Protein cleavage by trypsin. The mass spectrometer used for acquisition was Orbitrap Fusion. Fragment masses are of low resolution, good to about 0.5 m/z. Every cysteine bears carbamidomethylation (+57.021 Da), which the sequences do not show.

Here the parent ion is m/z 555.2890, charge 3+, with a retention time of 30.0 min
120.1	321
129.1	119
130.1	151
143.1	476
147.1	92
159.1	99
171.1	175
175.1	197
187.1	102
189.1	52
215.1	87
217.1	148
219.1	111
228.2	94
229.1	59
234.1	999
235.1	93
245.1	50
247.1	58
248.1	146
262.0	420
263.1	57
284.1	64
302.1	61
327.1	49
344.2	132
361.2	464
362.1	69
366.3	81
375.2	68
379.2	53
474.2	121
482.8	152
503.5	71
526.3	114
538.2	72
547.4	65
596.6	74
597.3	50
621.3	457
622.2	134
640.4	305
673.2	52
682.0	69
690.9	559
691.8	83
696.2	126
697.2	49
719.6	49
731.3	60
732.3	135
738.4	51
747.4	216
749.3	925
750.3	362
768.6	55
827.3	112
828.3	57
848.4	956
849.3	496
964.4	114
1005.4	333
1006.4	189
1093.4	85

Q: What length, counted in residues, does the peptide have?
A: 15 residues in total.

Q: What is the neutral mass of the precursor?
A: Evaluating 3 × (m/z − 1.00728) gives 1662.845 Da.

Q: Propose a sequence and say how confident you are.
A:
  GLITSVEHMAVFMTK	0.99

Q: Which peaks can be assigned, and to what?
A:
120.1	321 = immonium F
129.1	119 = y1-H2O+
130.1	151 = y1-NH3+
143.1	476 = a2+
147.1	92 = y1+
159.1	99 = unassigned
171.1	175 = b2+
175.1	197 = unassigned
187.1	102 = unassigned
189.1	52 = unassigned
215.1	87 = unassigned
217.1	148 = unassigned
219.1	111 = unassigned
228.2	94 = unassigned
229.1	59 = unassigned
234.1	999 = unassigned
235.1	93 = unassigned
245.1	50 = unassigned
247.1	58 = unassigned
248.1	146 = y2+
262.0	420 = unassigned
263.1	57 = unassigned
284.1	64 = b3+
302.1	61 = unassigned
327.1	49 = unassigned
344.2	132 = unassigned
361.2	464 = unassigned
362.1	69 = unassigned
366.3	81 = unassigned
375.2	68 = unassigned
379.2	53 = y3+
474.2	121 = unassigned
482.8	152 = y8++
503.5	71 = unassigned
526.3	114 = y4+
538.2	72 = unassigned
547.4	65 = y9++
596.6	74 = unassigned
597.3	50 = unassigned
621.3	457 = unassigned
622.2	134 = unassigned
640.4	305 = y11++
673.2	52 = unassigned
682.0	69 = y12-H2O++
690.9	559 = y12++
691.8	83 = unassigned
696.2	126 = y6+
697.2	49 = y6+ M+1
719.6	49 = unassigned
731.3	60 = unassigned
732.3	135 = unassigned
738.4	51 = y13-H2O++
747.4	216 = y13++
749.3	925 = unassigned
750.3	362 = unassigned
768.6	55 = unassigned
827.3	112 = y7+
828.3	57 = y7+ M+1
848.4	956 = unassigned
849.3	496 = unassigned
964.4	114 = y8+
1005.4	333 = unassigned
1006.4	189 = unassigned
1093.4	85 = y9+